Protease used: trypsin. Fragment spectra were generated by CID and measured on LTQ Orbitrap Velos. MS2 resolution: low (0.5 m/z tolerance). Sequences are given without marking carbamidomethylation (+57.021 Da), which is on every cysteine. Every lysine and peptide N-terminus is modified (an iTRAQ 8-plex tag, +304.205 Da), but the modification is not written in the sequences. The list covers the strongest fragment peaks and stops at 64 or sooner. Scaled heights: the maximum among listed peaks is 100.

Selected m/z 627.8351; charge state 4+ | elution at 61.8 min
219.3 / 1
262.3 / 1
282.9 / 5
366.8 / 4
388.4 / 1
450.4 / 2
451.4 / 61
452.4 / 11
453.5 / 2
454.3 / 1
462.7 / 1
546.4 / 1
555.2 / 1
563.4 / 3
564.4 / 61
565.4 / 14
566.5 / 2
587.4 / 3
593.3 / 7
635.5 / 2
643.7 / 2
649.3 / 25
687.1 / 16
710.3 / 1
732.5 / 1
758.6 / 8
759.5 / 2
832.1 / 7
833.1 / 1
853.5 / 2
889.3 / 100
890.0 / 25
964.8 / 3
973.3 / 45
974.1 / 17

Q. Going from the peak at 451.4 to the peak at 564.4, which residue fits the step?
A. The residue mass of leucine or isoleucine (L/I) is 113.1, which matches the gap of 113.0.

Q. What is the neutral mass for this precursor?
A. The calculation (m/z − 1.00728) × 4 returns 2507.311 Da.

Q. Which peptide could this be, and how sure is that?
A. EM(+15.99)ETLEDHPIFNPAIK
Probability correct: 99%
Next best: none in contention

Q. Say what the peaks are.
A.
ion	m/z
y1	451.4
y2	564.4
y2^2+	282.9
y4^2+	366.8
b10^2+	758.6
b11^2+	832.1
b12^2+	889.3
b14^2+	973.3
b2-H2O	563.4
y1 isotope	452.4
y2 isotope	565.4